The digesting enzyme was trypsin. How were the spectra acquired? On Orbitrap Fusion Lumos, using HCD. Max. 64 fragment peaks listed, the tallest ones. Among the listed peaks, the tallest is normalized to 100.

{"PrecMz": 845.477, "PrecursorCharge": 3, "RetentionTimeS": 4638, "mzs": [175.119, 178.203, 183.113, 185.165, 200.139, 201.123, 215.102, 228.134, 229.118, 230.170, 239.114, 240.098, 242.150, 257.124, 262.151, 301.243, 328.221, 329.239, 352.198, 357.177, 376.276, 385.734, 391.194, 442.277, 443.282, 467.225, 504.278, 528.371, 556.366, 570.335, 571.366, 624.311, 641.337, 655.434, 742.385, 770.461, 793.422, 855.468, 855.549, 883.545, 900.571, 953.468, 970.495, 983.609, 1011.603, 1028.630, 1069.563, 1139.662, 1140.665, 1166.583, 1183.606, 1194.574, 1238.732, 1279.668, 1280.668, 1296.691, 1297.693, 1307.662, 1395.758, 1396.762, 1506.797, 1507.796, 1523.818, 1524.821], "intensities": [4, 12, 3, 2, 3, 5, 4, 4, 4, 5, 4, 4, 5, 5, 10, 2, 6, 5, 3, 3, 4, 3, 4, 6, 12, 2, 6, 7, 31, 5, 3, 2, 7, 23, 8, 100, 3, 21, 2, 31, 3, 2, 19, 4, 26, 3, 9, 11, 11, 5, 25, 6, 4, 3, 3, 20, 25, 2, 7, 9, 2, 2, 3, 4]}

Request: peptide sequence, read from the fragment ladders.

Precursor at m/z 845.477 and 3+, hence neutral mass 2533.409 Da.

y ions, from the C-terminus, starting at water plus a proton (19.018):
y1 175.119: +156.101 = R
y2 262.151: +87.032 = S
y3 391.194: +129.043 = E
y4 504.278: +113.084 = L/I
y5 641.337: +137.059 = H
y6 742.385: +101.048 = T
y7 855.468: +113.083 = L/I
y8 970.495: +115.027 = D
y9 1069.563: +99.068 = V
y10 1183.606: +114.043 = N
y11 1296.691: +113.085 = L/I
y12 1395.758: +99.067 = V
y13 1523.818: +128.060 = Q
Intact peptide (MH+) less the final y ion: 1010.60 = a gap of unknown composition

b-ion series, N-terminus onward, starting at 1.007 (a proton):
b1 329.239: +328.232 = V with the terminal +229.16
b2 443.282: +114.043 = N
b3 556.366: +113.084 = L/I
b4 655.434: +99.068 = V
b5 770.461: +115.027 = D
b6 883.545: +113.084 = L/I
b7 1011.603: +128.058 = Q
b8 1139.662: +128.059 = Q
b9 1238.732: +99.070 = V

It matches [+229.1629]-VNIVDLQQVINVDLTHIESR, which is 2533.407 Da by calculation. These steps cannot tell L from I.

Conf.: 99%
Peak identities: 175.119: y1; 262.151: y2; 391.194: y3; 504.278: y4; 641.337: y5; 742.385: y6; 855.468: y7; 970.495: y8; 1069.563: y9; 1183.606: y10; 1296.691: y11; 1395.758: y12; 1523.818: y13; 329.239: b1; 443.282: b2; 556.366: b3; 655.434: b4; 770.461: b5; 883.545: b6; 1011.603: b7; 1139.662: b8; 1238.732: b9; 624.311: y5-NH3; 953.468: y8-NH3; 1166.583: y10-NH3; 1279.668: y11-NH3; 1506.797: y13-NH3; 301.243: a1; 528.371: a3; 855.549: a6; 983.609: a7; 200.139: int. NI-CO; 201.123: int. DL-CO; 215.102: int. VD; 228.134: int. NI; 229.118: int. DL; 239.114: int. TH; 242.150: int. LQ; 257.124: int. QQ; 352.198: int. LTH; 357.177: int. DLQ; 467.225: int. DLTH; 230.170: intact tag; 1140.665: b8 isotope; 1280.668: y11-NH3 isotope; 1297.693: y11 isotope; 1396.762: y12 isotope; 1507.796: y13-NH3 isotope; 1524.821: y13 isotope